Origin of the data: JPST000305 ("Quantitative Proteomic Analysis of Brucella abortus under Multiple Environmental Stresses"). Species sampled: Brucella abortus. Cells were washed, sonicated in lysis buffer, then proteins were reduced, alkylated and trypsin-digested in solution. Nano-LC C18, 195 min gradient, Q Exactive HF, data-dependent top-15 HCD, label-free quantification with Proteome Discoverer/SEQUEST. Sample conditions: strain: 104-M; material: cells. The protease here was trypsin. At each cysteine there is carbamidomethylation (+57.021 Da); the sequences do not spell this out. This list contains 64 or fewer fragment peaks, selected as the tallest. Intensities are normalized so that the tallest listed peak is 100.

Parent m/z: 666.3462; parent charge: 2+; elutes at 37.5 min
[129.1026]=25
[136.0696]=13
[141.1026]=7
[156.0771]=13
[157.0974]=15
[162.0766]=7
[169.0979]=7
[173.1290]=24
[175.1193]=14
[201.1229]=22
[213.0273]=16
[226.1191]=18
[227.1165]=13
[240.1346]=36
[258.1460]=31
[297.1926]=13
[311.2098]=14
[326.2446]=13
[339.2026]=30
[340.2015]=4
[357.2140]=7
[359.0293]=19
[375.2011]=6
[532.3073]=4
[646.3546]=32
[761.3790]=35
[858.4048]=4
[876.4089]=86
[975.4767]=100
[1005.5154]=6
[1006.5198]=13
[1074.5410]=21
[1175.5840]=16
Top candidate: GVTVVDDGTIAER
Confidence: high
Modified residues: none
Calculated mass: 1330.6729 Da
Mass error: +3.7 ppm
Cleavages seen: 8 of 12
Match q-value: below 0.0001
Protein: TldD protein, hypothetical (BruAb1_0487, Q57EQ2)
Residues whose order the peaks leave open: G1-V2, G8-I10, A11-E12
Fragment annotation: a2 = 129.1026, b2 = 157.0974, internal-VT-28 = 173.1290, y1 = 175.1193, internal-VT = 201.1229, b3-18 = 240.1346, b3 = 258.1460, b4-18 = 339.2026, b4 = 357.2140, y3 = 375.2011, y6 = 646.3546, y7 = 761.3790, y8-18 = 858.4048, y8 = 876.4089, y9 = 975.4767, y10 = 1074.5410, y11 = 1175.5840